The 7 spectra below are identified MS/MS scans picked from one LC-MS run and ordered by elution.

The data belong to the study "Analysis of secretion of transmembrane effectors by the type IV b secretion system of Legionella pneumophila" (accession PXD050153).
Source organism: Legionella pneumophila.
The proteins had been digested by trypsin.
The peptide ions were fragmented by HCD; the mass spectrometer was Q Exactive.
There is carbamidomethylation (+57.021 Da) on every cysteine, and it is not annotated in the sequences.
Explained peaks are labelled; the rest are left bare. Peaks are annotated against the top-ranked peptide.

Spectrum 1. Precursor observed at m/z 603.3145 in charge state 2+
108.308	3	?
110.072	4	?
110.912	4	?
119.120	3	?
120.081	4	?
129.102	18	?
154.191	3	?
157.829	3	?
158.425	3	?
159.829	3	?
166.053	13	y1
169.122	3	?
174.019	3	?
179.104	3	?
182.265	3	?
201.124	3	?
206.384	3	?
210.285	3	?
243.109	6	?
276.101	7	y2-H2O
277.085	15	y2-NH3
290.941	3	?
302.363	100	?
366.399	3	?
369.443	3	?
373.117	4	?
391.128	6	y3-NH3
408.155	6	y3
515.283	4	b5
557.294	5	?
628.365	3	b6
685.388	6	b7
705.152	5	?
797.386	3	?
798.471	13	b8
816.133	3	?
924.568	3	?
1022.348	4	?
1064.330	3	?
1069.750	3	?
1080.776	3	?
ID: KITGDLGINQM[Oxidation] - 99%
Error: +1.9 ppm

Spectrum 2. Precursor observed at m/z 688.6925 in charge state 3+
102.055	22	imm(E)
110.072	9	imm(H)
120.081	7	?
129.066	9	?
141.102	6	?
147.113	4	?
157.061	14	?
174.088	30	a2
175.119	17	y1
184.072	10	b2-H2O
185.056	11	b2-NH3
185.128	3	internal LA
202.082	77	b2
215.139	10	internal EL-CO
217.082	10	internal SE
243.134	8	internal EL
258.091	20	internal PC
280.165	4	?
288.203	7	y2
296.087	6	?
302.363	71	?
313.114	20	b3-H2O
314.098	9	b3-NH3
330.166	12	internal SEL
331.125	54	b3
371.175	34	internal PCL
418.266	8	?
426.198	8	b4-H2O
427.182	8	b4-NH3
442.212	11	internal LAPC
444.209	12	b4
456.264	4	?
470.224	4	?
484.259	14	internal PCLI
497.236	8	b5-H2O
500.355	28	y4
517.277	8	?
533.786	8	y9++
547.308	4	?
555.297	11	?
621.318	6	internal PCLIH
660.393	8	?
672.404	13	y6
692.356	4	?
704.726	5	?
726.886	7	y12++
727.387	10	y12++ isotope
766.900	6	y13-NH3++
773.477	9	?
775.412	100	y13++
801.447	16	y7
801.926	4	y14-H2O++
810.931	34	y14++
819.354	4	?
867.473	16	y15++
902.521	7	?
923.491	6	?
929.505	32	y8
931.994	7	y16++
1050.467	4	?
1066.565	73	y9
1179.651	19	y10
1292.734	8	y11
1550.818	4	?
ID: NSELAPCLIHQEGDVIIR - 99%
Error: +4.2 ppm

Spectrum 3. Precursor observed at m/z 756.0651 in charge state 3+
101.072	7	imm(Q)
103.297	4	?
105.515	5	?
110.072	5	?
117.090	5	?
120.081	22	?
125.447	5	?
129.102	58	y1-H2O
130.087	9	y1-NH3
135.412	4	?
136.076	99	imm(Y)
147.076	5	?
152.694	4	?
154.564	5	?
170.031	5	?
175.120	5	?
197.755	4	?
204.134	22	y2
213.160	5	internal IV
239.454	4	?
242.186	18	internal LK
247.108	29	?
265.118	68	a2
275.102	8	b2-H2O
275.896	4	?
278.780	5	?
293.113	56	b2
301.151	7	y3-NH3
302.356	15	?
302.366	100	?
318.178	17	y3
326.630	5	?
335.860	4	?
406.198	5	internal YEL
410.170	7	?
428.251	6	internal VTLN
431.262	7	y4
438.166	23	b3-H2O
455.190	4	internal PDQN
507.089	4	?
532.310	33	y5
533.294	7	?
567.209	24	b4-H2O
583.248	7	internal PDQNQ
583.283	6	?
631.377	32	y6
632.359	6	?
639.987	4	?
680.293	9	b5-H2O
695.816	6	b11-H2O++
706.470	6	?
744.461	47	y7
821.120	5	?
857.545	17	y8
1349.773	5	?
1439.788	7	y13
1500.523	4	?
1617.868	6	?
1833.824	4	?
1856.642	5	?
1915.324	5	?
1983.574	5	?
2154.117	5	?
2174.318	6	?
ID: EYYELKPDQNQLIVTLNGK with an M+1 precursor - 99%
Taxon: Legionella pneumophila

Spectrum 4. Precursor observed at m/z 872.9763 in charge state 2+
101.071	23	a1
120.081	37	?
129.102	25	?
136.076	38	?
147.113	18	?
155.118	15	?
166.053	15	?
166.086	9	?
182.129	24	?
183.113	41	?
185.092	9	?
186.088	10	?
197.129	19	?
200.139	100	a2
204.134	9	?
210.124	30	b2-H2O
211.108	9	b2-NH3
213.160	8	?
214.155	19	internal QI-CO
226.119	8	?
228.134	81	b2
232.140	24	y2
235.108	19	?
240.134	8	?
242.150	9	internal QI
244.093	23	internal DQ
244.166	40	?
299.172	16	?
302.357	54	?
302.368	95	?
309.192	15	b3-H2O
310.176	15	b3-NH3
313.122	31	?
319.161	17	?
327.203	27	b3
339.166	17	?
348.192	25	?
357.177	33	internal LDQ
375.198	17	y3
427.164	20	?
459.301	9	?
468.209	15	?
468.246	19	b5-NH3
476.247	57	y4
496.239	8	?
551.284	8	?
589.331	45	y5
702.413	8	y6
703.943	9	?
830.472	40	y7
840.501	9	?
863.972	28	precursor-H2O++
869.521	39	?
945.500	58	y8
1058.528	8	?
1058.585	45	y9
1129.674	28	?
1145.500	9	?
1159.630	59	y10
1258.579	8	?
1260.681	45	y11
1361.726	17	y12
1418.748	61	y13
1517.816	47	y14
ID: QVVGTTTLDQIITE[Methyl]GR - 90%
Error: +0.8 ppm; Taxon: Legionella pneumophila

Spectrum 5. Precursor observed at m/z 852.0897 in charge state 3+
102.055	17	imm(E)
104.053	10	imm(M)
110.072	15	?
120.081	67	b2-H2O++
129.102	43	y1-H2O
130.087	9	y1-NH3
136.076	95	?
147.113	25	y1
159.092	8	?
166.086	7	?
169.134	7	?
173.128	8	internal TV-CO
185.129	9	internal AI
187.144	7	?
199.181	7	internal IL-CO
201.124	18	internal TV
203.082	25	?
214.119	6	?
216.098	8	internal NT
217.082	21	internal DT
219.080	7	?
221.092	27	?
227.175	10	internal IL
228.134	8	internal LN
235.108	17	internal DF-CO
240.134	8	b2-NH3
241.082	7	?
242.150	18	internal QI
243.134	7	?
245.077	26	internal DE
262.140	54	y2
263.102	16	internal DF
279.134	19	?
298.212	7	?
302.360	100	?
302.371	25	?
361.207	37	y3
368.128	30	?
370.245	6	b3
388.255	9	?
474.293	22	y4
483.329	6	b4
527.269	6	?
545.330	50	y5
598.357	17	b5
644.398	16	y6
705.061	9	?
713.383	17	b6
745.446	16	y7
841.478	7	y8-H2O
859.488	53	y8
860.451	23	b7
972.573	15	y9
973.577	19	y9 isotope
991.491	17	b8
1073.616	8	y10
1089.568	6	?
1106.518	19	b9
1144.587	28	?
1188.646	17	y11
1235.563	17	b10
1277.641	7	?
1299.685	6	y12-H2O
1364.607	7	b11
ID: KQILDDFMDEEDTLNTVAIVDK with an M+2 precursor - 99%
Taxon: Legionella pneumophila

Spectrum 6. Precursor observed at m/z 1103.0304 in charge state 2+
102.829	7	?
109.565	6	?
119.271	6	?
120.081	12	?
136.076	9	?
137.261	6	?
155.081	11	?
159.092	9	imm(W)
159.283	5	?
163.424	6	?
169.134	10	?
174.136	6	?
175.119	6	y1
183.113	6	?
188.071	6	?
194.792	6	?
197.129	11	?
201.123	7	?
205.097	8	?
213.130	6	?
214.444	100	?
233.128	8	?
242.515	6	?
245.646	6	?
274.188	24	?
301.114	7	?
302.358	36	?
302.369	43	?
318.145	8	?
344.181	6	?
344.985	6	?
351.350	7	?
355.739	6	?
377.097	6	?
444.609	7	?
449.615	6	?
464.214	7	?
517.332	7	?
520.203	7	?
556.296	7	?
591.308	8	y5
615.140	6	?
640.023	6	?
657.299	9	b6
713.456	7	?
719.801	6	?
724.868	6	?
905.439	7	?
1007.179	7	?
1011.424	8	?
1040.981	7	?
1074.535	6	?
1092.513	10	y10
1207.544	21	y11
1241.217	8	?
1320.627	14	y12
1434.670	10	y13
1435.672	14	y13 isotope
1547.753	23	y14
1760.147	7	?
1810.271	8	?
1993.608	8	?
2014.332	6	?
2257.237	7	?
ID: AQGDWVLNLDADESVSSELR with an M+1 precursor - 90%

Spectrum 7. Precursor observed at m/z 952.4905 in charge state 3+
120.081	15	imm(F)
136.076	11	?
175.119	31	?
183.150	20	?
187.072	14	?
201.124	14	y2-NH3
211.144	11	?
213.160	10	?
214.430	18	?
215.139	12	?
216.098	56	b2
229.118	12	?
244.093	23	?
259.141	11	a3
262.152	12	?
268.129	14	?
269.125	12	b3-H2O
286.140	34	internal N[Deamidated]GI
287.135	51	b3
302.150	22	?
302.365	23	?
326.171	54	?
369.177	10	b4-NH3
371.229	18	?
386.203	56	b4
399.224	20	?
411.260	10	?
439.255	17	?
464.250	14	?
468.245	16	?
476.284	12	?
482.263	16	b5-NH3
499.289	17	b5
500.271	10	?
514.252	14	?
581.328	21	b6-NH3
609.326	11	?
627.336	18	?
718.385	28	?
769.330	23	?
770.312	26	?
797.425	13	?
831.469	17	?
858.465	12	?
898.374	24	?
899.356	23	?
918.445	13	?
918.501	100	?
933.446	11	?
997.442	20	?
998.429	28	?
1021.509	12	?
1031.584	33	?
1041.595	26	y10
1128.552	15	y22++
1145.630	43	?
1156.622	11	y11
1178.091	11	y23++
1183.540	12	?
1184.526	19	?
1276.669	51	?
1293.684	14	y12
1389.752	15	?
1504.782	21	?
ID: NTAVIVGSAPSFMN[Deamidated]GIHDPVSELGQLAK with an M+2 precursor - 90%
Taxon: Legionella pneumophila